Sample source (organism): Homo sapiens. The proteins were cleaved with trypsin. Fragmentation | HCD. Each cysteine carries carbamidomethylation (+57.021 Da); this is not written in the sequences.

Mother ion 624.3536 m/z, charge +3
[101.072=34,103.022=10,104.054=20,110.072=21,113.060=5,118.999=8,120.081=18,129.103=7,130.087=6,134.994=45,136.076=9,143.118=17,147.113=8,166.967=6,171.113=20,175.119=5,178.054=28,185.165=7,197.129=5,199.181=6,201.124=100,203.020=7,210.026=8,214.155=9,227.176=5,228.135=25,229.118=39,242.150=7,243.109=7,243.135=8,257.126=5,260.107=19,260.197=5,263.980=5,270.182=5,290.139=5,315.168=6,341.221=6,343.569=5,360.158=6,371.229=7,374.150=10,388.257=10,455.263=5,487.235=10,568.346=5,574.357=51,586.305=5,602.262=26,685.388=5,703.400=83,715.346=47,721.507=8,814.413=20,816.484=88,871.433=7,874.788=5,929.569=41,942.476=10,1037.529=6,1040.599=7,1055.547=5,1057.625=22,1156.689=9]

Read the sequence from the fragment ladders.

The precursor appears at m/z 624.3536 with charge 3+; its neutral mass is 1870.039 Da.

Take water plus a proton (19.018) as the start and read the y series from the C-terminus:
y1 147.113: +128.095 = K
y2 260.197: +113.084 = L/I
y3 388.257: +128.060 = Q
y5 574.357: +186.100 = possibly S + V
y6 703.400: +129.043 = E
y7 816.484: +113.084 = L/I
y8 929.569: +113.085 = L/I
y9 1057.625: +128.056 = Q
y10 1156.689: +99.064 = V
Whole peptide (MH+) minus the last y ion: 714.36 = a gap, left open

b series from the N-terminal end, starting value H+ (1.007):
b2 229.118: +228.111 = possibly D + L/I, or E + V, or M + P
b3 360.158: +131.040 = M
b5 602.262: +242.104 = possibly N + Q
b6 715.346: +113.084 = L/I
b7 814.413: +99.067 = V
b8 942.476: +128.063 = Q

So far the sequence reads [228.111]M[242.104]LVQLLE[186.100]QLK, with masses in place of the unread parts. Read L as L or I.

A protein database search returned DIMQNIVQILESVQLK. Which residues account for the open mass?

- DI: calculated 228.111, observed 228.111
- QN: calculated 242.102, observed 242.104
- SV: calculated 186.100, observed 186.100
The peptide's calculated mass is 1870.023 Da.

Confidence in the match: 99%
Peak annotations: {"imm. Q": 101.072, "imm. M": 104.054, "y1-H2O": 129.103, "y1-NH3": 130.087, "y1": 147.113, "int IL-CO": 199.181, "a2": 201.124, "int QI-CO": 214.155, "int IL": 227.176, "int NI": 228.135, "b2": 229.118, "int QI": 242.150, "int QN": 243.109, "int LE": 243.135, "int MQ": 260.107, "y2": 260.197, "int SVQ": 315.168, "int IVQ": 341.221, "b3": 360.158, "y3-NH3": 371.229, "int MQN": 374.150, "y3": 388.257, "int QNIV": 455.263, "int IMQN": 487.235, "y5": 574.357, "b5": 602.262, "y6-H2O": 685.388, "y6": 703.400, "b6": 715.346, "b7": 814.413, "y7": 816.484, "y8": 929.569, "b8": 942.476, "y9-NH3": 1040.599, "y9": 1057.625, "y10": 1156.689}